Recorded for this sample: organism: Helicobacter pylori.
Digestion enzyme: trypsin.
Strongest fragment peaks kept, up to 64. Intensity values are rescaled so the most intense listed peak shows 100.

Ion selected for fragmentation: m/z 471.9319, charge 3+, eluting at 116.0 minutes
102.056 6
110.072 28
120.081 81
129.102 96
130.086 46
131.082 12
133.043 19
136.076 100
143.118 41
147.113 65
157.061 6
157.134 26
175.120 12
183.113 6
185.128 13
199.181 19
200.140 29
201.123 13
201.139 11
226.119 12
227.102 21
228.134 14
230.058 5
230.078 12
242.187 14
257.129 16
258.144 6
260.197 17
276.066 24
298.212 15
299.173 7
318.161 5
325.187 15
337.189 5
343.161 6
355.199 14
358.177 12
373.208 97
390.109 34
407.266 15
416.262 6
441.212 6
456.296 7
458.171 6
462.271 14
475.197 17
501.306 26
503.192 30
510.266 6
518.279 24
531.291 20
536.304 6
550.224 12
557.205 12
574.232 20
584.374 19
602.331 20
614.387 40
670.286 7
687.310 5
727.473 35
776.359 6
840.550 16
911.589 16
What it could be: {"C[Carbamidomethyl]DNIALIIKPEK": 0.99}
Modified residues: carbamidomethylation on C1
Chemical formula: C62H108N16O19S
Bond coverage: 9 of 11
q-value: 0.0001
Source protein: Peptide chain release factor 2 (prfB, P55999)
Residues: 17-28
Taxon: Helicobacter pylori
Observed mass: 1412.774 Da
Residues whose order the peaks leave open: C1-D2, P10-E11
Annotation: 102.06 [Imm-E], 129.10 [y1-H2O], 130.09 [y1-NH3], 133.04 [a1], 147.11 [y1], 258.14 [y2-H2O], 276.07 [b2], 298.21 [internal IAL], 299.17 [internal NIA], 343.16 [internal DNI], 355.20 [y3-H2O], 373.21 [y3], 390.11 [b3], 456.30 [y8²⁺], 475.20 [a4], 501.31 [y4], 503.19 [b4], 557.21 [b5-NH3], 574.23 [b5], 614.39 [y5], 670.29 [b6-NH3], 687.31 [b6], 727.47 [y6], 840.55 [y7], 911.59 [y8]